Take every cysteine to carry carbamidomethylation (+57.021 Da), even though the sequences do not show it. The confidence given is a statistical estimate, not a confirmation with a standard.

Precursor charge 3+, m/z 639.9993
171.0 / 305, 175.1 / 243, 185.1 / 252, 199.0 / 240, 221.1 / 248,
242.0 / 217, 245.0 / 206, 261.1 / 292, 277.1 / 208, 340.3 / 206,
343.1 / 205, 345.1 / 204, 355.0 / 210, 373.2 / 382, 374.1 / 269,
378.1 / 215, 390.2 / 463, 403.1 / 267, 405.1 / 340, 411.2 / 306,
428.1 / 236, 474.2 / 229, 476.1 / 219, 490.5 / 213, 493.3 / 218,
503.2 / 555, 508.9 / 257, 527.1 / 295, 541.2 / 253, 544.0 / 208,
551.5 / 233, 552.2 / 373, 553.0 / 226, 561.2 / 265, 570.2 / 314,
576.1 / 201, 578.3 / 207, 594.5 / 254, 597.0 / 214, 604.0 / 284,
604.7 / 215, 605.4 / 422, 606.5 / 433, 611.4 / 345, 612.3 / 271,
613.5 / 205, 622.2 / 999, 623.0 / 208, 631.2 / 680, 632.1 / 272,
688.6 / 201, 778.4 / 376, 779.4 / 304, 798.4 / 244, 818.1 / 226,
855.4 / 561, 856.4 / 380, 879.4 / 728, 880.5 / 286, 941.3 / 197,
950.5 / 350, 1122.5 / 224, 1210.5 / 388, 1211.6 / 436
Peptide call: (+27.99)-HGISFIDGLATFQISGAR
How sure: moderate
Next best: HGIS(+27.99)FIDGLATFQISGAR - very low
Too few site-determining ions to place the modification firmly.
Neutral mass: 1916.976 Da
Explained peaks, assuming the first: y1+ at 175.1, y4+ at 390.2, y5+ at 503.2, y6+ at 631.2, y7+ at 778.4, y8+ at 879.4, y9+ at 950.5, y11++ at 561.2, b5+ at 570.2, b7+ at 798.4, b8+ at 855.4, b8++ at 428.1, b5-H2O+ at 552.2, b11-H2O+ at 1122.5, y6+ 13C at 632.1, b8+ 13C at 856.4, y8+ 13C at 880.5

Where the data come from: Sample from Homo sapiens. Conditions of this sample: material: skeletal muscle biopsy; clinical group: healthy (no neuromuscular disorder); extract: whole tissue protein lysate, tryptic digest. Enzyme: trypsin. Fragmentation: HCD; instrument: Orbitrap Fusion Lumos. Low-resolution MS/MS; allow 0.5 m/z on fragment masses.